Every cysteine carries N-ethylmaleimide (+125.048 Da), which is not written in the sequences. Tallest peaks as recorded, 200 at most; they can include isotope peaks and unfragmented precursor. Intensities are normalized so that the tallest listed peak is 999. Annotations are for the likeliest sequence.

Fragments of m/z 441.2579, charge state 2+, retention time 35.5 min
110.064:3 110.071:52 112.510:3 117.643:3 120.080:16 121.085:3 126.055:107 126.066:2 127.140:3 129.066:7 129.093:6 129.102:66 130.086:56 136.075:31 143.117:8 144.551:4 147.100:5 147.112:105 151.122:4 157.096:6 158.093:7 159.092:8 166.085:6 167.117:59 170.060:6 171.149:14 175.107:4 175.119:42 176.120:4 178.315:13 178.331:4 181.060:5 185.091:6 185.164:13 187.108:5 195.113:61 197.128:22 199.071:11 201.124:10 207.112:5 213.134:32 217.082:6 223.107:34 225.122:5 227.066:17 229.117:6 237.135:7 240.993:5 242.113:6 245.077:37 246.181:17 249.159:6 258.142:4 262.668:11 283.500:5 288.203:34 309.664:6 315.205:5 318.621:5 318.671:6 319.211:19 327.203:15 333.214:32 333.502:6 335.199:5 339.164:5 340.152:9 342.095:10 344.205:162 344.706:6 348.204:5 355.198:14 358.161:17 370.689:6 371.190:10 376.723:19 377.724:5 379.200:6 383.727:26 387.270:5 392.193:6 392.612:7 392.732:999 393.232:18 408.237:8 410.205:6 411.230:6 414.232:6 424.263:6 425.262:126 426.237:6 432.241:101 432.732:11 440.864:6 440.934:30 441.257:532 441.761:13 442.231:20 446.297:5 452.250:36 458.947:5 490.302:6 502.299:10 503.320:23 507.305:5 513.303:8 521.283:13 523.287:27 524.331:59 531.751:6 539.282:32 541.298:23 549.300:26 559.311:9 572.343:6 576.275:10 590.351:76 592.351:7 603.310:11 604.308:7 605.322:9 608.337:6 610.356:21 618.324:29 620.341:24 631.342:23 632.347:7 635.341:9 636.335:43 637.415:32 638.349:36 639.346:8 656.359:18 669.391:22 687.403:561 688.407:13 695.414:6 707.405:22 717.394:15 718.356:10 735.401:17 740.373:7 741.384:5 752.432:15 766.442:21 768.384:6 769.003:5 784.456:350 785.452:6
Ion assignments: y_1 +K 147.112; y_2 +V 246.181; y_3 +S 333.214; y_4 +L 446.297; y_5 +G 503.320; y_6 +S 590.351; y_7 +P 687.403; y_7(2+) 344.205; y_8 +P 784.456; y_8(2+) 392.732; b_2 +PP 195.113; b_4 +PS 379.200; b_6 +GL 549.300; b_7 +S 636.335; b_8 +V 735.401; y_1-H2O 129.102; y_1-NH3 130.086; y_3-H2O 315.205; y_6-H2O 572.343; y_7-H2O 669.391; y_7-H2O(2+) 335.199; y_8-H2O 766.442; y_8-H2O(2+) 383.727; b_7-H2O 618.324; b_8-H2O 717.394; a_2 167.117; a_7 608.337; a_8 707.405; parent(2+) 441.257; int(PS-CO) 157.096; int(PS) 185.091; int(SV) 187.108; int(LS) 201.124; int(PSG) 242.113; int(PPSG) 339.164; int(PSGL) 355.198; int(PSGLS) 442.231; int(PPSGL) 452.250; int(PPSGLS) 539.282; int(PSGLSV) 541.298; y_7(2+) iso1 344.706; y_8(2+) iso1 393.232; parent(2+) iso1 441.761; y_7 iso1 688.407; y_8 iso1 785.452
Top hit: PPPSGLSVK
Assignment confidence: near certain, 99%
Modified residues: none | Peptide ends: one end was not made by the enzyme | Order taken from the database: none

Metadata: The study's record names Yarrowia lipolytica and Rhodotorula toruloides. Sample details: strain: IFO0880; material: cells; method: label-free data-dependent acquisition, Orbitrap Fusion Lumos. Proteolysis: trypsin. Method used for fragmentation: HCD.